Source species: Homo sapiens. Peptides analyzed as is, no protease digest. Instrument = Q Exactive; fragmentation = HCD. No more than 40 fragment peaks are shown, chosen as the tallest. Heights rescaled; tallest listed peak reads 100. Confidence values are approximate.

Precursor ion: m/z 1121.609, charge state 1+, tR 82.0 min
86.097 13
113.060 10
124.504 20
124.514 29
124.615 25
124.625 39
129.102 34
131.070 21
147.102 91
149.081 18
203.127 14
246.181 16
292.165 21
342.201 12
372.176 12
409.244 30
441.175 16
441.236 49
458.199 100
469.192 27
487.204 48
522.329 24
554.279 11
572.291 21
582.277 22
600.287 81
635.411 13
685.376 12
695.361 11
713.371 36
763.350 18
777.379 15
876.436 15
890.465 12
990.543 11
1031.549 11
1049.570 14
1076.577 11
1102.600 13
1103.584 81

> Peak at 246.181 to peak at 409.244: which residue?
The two peaks differ by 163.063; this matches tyrosine (Y), residue mass 163.063.

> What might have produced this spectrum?
EELDIIYKV (almost certain, 99%)

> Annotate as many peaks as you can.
{"600.287": "b5", "487.204": "b4", "713.371": "b6", "409.244": "y3", "469.192": "b4-H2O", "522.329": "y4", "582.277": "b5-H2O", "572.291": "a5", "246.181": "y2", "876.436": "b7", "86.097": "imm. L/I", "635.411": "y5", "342.201": "internal LDI", "372.176": "b3", "685.376": "a6", "695.361": "b6-H2O"}